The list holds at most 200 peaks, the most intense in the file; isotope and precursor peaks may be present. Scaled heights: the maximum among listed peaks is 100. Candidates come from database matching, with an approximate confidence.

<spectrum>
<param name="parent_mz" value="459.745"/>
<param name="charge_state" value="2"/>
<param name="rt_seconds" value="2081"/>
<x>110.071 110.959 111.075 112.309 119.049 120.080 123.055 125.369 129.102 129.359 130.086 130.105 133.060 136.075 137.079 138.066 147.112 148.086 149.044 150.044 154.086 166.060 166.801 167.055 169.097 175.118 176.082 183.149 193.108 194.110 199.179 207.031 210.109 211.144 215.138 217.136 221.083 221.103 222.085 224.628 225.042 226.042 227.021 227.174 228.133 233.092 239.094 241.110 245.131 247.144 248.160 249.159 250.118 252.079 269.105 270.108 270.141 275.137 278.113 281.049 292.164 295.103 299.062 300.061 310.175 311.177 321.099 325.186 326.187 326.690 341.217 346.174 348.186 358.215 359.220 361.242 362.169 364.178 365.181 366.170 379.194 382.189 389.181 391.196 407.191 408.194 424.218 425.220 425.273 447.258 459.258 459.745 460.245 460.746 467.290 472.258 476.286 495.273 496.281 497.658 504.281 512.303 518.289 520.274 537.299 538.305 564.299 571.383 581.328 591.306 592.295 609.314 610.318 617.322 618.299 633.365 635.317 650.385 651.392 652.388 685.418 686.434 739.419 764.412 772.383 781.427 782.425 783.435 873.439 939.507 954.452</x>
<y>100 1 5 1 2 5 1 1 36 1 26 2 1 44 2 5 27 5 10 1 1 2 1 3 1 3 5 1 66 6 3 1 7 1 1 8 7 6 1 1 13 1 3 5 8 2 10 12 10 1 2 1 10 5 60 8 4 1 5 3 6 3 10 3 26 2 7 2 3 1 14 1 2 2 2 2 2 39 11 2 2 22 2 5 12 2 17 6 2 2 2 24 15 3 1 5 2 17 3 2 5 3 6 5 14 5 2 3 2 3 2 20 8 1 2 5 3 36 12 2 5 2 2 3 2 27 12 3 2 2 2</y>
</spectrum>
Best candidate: HMLLNYK
Reliability: 99%
Bond coverage: 6 of 6 | Precursor neutral mass: 917.475 Da
Labelled peaks: imm. H at 110.071, imm. H+i at 111.075, y1-H2O at 129.102, y1-NH3 at 130.086, y1-H2O+i at 130.105, imm. Y at 136.075, imm. Y+i at 137.079, y1 at 147.112, int LL-CO at 199.179, int ML-CO at 217.136, int LL at 227.174, int LN at 228.133, a2 at 241.110, int ML at 245.131, int NY-CO at 250.118, b2 at 269.105, b2+i at 270.108, int NY at 278.113, y2-H2O at 292.164, y2 at 310.175, y2+i at 311.177, int LLN at 341.217, int MLL at 358.215, b3-H2O at 364.178, b3-H2O+i at 365.181, b3 at 382.189, int LNY at 391.196, y3-NH3 at 407.191, y3-NH3+i at 408.194, y3 at 424.218, y3+i at 425.220, p^2 at 459.745, p^2+i at 460.245, p^2+2i at 460.746, int MLLN at 472.258, b4 at 495.273, b4+i at 496.281, int LLNY at 504.281, y4-NH3 at 520.274, y4 at 537.299, y4+i at 538.305, b5-H2O at 591.306, b5 at 609.314, b5+i at 610.318, y5 at 650.385, y5+i at 651.392, b6 at 772.383, y6 at 781.427, y6+i at 782.425, y6+2i at 783.435

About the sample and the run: The sample was sourced from Homo sapiens. Fragmentation: HCD.